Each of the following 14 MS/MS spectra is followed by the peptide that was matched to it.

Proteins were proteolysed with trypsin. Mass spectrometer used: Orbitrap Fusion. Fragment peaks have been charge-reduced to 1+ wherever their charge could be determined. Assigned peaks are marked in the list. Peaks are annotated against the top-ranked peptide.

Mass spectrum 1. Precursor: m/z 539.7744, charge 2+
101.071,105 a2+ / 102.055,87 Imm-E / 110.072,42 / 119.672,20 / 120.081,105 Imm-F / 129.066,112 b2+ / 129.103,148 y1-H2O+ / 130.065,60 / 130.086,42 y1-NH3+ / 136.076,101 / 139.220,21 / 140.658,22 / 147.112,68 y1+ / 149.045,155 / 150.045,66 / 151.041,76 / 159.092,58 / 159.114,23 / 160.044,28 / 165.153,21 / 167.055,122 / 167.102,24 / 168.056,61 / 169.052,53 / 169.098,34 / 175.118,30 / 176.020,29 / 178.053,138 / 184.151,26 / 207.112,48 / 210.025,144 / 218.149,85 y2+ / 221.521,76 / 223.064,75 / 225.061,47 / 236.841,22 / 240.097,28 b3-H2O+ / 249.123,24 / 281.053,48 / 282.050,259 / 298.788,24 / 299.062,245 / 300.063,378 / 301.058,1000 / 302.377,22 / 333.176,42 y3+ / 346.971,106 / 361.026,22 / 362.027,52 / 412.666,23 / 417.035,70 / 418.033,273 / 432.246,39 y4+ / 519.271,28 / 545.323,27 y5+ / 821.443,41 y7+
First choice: GAEFELVDAK
Reliability: highly likely, 90%
Monoisotopic mass: 1077.5342 Da
Precursor error: +0.0 ppm
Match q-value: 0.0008
Residues the ladder does not order: G1-A2, F4-E5

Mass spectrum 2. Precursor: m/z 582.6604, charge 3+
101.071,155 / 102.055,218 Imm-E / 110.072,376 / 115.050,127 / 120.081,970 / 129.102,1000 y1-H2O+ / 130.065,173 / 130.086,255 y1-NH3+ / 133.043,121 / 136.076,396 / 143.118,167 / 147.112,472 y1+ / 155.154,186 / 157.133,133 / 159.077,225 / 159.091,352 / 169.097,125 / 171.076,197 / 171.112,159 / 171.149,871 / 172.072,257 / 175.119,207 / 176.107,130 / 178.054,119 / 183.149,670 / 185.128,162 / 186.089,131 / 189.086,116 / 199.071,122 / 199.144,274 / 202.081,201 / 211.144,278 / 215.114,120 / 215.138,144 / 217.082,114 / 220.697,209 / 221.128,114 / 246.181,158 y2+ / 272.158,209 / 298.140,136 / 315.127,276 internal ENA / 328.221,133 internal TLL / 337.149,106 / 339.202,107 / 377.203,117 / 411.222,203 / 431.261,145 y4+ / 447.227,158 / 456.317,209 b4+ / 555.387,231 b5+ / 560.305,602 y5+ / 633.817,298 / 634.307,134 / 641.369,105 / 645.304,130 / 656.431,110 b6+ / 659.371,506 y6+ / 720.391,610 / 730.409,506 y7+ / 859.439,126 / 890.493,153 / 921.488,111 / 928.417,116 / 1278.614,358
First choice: KTLLVTSGSEAVENAVK
Reliability: almost certain, 99%
Monoisotopic mass: 1744.9571 Da
Precursor error: +1.3 ppm
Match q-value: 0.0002
Residues the ladder does not order: K1-L4, S7-E10, N14-A15

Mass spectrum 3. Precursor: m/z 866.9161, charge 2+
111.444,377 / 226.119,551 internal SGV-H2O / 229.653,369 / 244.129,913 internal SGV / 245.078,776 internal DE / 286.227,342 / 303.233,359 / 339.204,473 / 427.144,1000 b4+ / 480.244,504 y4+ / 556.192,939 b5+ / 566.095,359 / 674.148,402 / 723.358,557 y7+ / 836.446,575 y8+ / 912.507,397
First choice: [Gln->pyro-Glu]-QEADEVEILSGVFEGK
Reliability: highly likely, 90%
Monoisotopic mass: 1731.8203 Da
Precursor error: -1.5 ppm
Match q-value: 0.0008
Residues the ladder does not order: Q1-D4, V6-I8, S10-V12, F13-K16

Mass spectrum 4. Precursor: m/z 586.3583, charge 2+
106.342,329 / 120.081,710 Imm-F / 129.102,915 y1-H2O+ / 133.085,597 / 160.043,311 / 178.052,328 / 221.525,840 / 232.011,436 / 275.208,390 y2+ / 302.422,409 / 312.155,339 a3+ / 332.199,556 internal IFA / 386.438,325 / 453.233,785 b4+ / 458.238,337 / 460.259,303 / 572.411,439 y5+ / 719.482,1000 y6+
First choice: [Gln->pyro-Glu]-QDIIFALLKK
Reliability: highly likely, 90%
Monoisotopic mass: 1170.7012 Da
Precursor error: +0.7 ppm
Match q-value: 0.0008
Residues the ladder does not order: Q1-I4, A6-L8

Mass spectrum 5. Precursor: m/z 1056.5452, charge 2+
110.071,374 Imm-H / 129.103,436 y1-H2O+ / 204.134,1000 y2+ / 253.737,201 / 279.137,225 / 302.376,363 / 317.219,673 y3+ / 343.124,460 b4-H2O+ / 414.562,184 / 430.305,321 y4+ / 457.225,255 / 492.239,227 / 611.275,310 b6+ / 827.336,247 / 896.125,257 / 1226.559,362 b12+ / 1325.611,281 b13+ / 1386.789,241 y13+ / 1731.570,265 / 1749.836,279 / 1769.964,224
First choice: DGSTIHDTQSALVLEDLIGK
Reliability: highly likely, 90%
Monoisotopic mass: 2111.0746 Da
Precursor error: +0.6 ppm
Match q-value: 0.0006
Residues the ladder does not order: D1-H6, T8-L12, L14-D16, G19-K20

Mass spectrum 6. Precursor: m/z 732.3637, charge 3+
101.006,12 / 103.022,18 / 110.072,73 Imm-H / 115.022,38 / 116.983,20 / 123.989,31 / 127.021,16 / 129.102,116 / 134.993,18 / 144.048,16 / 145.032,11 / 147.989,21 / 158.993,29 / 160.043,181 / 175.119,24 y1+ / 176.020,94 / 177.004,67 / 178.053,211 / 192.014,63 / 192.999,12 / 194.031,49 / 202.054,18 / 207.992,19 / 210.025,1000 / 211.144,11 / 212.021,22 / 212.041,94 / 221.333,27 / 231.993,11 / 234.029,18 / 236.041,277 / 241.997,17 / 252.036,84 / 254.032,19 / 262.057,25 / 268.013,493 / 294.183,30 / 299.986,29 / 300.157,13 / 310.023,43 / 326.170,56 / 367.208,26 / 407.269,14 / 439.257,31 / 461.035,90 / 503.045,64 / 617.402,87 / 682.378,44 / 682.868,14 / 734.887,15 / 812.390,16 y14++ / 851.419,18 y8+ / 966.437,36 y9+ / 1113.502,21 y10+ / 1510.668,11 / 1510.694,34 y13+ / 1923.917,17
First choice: GSKGEILPYHFDTSTTSAQR
Reliability: highly likely, 90%
Monoisotopic mass: 2194.0655 Da
Precursor error: +1.7 ppm
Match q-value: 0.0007
Residues the ladder does not order: G1-I6, P8-H10, T13-Q19

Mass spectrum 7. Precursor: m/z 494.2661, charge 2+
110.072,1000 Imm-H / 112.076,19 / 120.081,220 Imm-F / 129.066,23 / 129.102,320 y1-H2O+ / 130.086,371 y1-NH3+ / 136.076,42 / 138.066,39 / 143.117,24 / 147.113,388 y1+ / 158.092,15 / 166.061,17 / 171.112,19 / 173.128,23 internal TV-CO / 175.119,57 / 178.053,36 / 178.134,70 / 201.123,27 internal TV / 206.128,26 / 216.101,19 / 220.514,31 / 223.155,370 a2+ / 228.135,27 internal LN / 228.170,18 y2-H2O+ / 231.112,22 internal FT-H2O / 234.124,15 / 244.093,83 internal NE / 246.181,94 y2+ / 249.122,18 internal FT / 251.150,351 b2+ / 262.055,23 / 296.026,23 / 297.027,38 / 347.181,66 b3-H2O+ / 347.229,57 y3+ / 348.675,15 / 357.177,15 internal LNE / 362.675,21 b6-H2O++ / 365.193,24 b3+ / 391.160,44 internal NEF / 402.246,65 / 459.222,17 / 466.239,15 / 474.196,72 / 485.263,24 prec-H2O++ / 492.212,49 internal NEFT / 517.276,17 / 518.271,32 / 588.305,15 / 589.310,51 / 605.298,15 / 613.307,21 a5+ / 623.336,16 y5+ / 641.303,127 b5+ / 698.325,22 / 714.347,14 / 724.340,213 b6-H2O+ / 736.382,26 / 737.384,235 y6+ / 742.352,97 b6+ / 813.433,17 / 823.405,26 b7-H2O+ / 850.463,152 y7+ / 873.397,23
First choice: HLNEFTVK
Reliability: almost certain, 99%
Monoisotopic mass: 986.5185 Da
Precursor error: -0.9 ppm
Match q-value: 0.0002
Residues the ladder does not order: E4-F5

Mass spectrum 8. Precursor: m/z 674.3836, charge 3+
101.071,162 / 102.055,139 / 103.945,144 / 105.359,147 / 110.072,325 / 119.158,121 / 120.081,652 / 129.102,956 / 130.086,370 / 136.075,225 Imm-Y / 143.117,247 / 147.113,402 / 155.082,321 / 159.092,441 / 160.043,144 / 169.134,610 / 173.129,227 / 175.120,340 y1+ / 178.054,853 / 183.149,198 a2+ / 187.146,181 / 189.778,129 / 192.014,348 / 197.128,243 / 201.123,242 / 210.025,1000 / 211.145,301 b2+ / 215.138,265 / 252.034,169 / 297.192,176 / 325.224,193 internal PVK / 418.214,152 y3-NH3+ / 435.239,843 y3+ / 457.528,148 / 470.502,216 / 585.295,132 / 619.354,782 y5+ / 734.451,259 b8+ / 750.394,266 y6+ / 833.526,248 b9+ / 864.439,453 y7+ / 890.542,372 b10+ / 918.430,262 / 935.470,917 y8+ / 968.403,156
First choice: LPVKPGAAVGPVANMAIPYR
Reliability: almost certain, 99%
Monoisotopic mass: 2020.1292 Da
Precursor error: -0.1 ppm
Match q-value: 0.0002
Residues the ladder does not order: L1-P2, V3-A8, P11-V12, A16-I17, P18-Y19

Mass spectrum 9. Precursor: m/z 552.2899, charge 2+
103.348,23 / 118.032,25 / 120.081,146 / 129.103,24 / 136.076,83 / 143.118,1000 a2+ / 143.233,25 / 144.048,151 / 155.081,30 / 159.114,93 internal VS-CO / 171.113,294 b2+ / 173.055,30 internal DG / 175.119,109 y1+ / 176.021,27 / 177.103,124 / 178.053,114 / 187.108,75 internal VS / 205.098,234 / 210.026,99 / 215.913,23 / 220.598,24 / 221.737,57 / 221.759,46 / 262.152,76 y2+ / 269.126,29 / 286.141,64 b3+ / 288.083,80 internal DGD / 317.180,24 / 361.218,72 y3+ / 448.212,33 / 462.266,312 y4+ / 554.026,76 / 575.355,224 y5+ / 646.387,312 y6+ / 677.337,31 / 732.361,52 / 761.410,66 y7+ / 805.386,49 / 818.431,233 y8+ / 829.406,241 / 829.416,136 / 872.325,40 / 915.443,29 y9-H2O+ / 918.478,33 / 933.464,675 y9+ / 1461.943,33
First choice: GLDGDALTVSR
Reliability: almost certain, 99%
Monoisotopic mass: 1102.5619 Da
Precursor error: +3.1 ppm
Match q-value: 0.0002
Residues the ladder does not order: G1-L2

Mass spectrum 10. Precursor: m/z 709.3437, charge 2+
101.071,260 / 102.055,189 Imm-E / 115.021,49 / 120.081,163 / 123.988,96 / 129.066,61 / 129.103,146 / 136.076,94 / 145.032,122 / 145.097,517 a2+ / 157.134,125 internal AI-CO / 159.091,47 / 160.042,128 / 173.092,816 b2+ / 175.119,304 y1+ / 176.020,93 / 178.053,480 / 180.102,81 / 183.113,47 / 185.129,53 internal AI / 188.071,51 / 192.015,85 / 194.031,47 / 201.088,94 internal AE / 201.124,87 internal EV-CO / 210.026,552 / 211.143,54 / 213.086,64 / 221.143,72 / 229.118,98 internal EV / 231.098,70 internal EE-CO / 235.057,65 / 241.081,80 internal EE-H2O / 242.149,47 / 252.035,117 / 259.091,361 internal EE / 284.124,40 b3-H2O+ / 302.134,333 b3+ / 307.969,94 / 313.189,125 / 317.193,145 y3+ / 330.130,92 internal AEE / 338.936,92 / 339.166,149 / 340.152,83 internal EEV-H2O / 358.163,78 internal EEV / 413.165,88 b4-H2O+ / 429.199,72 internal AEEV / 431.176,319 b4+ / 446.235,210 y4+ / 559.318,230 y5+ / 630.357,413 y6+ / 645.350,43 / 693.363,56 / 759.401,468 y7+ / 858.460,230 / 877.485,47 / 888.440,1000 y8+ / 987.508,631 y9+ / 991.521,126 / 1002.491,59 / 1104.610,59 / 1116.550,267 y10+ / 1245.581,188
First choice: TAEEVEEAIEAAR
Reliability: almost certain, 99%
Monoisotopic mass: 1416.6733 Da
Precursor error: -0.3 ppm
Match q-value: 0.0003
Residues the ladder does not order: T1-A2

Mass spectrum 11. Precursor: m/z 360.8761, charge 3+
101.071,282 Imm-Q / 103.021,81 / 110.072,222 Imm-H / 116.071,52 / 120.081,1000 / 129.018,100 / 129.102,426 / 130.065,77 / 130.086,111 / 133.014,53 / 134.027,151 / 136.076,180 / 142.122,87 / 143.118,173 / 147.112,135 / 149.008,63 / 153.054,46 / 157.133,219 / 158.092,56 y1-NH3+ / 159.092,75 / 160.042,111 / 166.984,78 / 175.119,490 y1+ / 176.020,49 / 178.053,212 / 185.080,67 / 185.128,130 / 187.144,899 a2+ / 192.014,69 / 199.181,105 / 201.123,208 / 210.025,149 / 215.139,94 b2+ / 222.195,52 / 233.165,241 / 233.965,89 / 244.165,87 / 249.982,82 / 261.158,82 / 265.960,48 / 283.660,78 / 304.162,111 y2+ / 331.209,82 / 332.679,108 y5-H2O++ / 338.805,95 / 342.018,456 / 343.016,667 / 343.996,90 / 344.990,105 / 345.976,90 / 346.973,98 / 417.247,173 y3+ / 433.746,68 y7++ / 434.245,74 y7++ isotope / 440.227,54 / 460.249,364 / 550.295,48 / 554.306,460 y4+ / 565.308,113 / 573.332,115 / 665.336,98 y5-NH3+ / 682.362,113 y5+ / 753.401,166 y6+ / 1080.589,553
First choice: TLLAQHLER
Reliability: almost certain, 99%
Monoisotopic mass: 1079.6087 Da
Precursor error: -2.1 ppm
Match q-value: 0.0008
Residues the ladder does not order: T1-L2

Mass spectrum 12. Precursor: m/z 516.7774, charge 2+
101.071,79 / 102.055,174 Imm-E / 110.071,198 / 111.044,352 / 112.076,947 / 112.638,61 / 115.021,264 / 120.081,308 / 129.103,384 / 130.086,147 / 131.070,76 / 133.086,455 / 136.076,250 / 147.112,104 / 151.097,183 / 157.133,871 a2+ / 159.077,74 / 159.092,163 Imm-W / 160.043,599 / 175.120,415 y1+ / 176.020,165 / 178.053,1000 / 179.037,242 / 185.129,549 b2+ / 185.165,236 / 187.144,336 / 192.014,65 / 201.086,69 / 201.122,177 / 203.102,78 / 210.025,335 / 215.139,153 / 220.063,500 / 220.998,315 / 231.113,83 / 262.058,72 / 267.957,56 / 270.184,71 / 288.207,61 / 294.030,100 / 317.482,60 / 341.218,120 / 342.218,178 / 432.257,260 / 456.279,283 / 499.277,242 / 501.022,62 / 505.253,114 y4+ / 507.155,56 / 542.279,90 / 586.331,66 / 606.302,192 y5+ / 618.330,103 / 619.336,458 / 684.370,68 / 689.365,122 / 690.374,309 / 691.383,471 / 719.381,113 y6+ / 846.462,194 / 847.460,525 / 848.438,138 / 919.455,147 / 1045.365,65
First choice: IAELTGSWR
Reliability: almost certain, 99%
Monoisotopic mass: 1031.5400 Da
Precursor error: +0.2 ppm
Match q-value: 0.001
Residues the ladder does not order: I1-A2, G6-W8

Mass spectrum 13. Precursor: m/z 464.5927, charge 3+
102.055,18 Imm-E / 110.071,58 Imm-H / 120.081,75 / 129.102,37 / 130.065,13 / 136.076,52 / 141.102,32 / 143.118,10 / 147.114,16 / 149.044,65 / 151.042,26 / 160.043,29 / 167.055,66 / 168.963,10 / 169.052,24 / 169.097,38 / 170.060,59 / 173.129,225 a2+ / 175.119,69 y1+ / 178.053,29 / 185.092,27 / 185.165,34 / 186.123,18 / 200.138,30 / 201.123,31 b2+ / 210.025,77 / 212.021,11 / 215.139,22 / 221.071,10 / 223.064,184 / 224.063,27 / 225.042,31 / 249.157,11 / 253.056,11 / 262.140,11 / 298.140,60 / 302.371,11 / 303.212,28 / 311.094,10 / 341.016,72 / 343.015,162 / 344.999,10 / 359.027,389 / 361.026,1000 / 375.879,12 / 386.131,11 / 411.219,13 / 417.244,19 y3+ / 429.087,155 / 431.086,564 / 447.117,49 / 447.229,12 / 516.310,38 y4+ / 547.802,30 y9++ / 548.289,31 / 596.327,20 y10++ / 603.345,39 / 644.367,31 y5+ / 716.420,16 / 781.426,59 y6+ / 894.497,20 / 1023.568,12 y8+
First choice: SLPAEIHQVIER
Reliability: highly likely, 90%
Monoisotopic mass: 1390.7569 Da
Precursor error: -0.4 ppm
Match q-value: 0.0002
Residues the ladder does not order: S1-L2, E5-I6, I10-E11

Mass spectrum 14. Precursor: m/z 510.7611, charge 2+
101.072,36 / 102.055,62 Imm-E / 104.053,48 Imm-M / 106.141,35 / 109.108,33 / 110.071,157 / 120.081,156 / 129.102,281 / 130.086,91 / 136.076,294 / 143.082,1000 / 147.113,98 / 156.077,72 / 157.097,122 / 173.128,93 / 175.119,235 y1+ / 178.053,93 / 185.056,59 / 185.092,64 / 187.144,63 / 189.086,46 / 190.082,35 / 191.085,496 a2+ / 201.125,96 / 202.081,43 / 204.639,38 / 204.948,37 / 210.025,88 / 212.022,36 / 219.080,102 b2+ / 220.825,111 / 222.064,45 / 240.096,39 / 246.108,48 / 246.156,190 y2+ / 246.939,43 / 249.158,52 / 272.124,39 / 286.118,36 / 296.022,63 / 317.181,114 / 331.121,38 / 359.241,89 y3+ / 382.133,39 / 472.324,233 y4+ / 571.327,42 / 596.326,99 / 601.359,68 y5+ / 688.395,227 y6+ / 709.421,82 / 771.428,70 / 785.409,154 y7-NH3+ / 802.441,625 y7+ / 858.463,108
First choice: SMNSEIIAR
Reliability: highly likely, 95%
Monoisotopic mass: 1019.5070 Da
Precursor error: +0.7 ppm
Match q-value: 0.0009
Residues the ladder does not order: S1-M2